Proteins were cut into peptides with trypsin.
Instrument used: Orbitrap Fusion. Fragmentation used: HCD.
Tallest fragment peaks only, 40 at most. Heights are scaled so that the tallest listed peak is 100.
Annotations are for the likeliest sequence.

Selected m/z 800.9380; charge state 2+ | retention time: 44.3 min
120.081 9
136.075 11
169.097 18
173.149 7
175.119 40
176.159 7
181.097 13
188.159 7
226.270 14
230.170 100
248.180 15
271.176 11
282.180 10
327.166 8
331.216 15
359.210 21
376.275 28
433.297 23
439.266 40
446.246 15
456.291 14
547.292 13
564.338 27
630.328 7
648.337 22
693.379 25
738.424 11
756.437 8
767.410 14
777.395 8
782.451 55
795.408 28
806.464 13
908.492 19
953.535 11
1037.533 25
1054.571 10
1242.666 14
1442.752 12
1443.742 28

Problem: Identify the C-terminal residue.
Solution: Lysine, written K.

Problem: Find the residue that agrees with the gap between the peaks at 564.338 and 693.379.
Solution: The observed gap, 129.041, agrees with the residue mass of glutamate (E), 129.043.

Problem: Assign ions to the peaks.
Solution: 120.081 (imm. F); 230.170 (intact tag); 331.216 (a1); 359.210 (b1); 376.275 (y1); 433.297 (y2); 446.246 (b2); 547.292 (b3); 564.338 (y3); 630.328 (b4-H2O); 648.337 (b4); 693.379 (y4); 767.410 (a5); 777.395 (b5-H2O); 795.408 (b5); 806.464 (y5); 908.492 (b6); 953.535 (y6); 1037.533 (b7); 1054.571 (y7); 1242.666 (y9)

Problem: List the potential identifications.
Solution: [TMT6plex]-ESTTFIEMGK[TMT6plex]
Match confidence: 99%

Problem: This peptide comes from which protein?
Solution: Phosphatidylinositol N-acetylglucosaminyltransferase subunit H (PIGH, Q14442), residues 109 to 118.